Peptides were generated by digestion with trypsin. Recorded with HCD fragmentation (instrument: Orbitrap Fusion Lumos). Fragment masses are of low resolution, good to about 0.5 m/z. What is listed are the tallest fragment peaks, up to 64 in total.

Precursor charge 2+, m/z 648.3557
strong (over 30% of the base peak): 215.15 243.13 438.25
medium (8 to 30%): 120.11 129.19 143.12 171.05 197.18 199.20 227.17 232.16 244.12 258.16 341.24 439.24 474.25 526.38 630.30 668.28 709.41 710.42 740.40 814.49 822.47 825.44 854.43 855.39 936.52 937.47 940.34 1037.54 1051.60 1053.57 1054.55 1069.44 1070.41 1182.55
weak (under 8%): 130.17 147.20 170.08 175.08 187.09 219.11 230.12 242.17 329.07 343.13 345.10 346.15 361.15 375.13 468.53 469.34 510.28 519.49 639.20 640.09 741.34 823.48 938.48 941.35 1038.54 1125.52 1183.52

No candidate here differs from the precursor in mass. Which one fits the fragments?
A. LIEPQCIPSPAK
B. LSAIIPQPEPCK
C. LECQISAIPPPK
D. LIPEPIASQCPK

C fits best. Compare the matched b and y ions: 5 for A, 2 for B, 11 for C and 5 for D.

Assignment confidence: confident
Assigned peaks: y4+ = 438.25, a2+ = 215.15, b2+ = 243.13, y7+ = 709.41, y3+ = 341.24, y2+ = 244.12, y4+ isotope = 439.24, y10+ = 1053.57, y8+ = 822.47, y2-NH3+ = 227.17, b4+ = 474.25, y10+ isotope = 1054.55, y11+ = 1182.55, y7+ isotope = 710.42, y8+ isotope = 823.48, y11+ isotope = 1183.52, y1+ = 147.20, b3-NH3+ = 329.07